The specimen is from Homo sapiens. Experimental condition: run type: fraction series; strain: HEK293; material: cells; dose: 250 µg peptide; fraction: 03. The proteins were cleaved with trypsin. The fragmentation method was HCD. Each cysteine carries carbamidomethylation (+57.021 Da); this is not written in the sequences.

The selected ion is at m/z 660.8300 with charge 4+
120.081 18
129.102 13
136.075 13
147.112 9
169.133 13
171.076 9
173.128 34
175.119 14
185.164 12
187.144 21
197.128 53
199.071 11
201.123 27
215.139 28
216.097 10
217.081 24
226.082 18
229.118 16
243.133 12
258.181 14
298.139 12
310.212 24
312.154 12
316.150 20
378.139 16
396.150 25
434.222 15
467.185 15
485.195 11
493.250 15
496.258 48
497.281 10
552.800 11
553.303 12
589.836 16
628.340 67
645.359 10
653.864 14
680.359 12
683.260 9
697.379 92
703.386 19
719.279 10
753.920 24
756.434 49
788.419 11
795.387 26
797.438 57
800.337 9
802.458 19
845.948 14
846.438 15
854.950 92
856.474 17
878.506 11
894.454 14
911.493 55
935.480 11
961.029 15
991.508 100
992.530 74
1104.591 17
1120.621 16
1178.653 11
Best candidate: ENSTASEVLDSLSQSVHVKPENLR with an M+1 precursor (high, 90%)
Mods: none
Calculated mass: 2638.3198 Da
Share of listed intensity explained: 49%
Cleavages seen: 12 of 23
Species: Homo sapiens
Neutral mass: 2639.291 Da (M+1 peak)
Explained peaks: 854.950 = y15^2, 697.379 = y12^2, 628.340 = y5, 797.438 = y14^2, 911.493 = y16^2, 756.434 = y6, 173.128 = internal SL-CO, 201.123 = internal SL, 217.081 = internal SE, 753.920 = y13^2, 316.150 = internal SEV, 226.082 = b2-H2O, 1104.591 = y20^2, 229.118 = internal EV, 589.836 = y10^2, 961.029 = y17^2, 846.438 = y15-NH3^2, 653.864 = y11^2, 175.119 = y1, 845.948 = y15-H2O^2, 298.139 = internal SEV-H2O, 1178.653 = y10, 199.071 = internal SE-H2O, 485.195 = b5-H2O, 216.097 = a2, 719.279 = b7, 800.337 = b8-H2O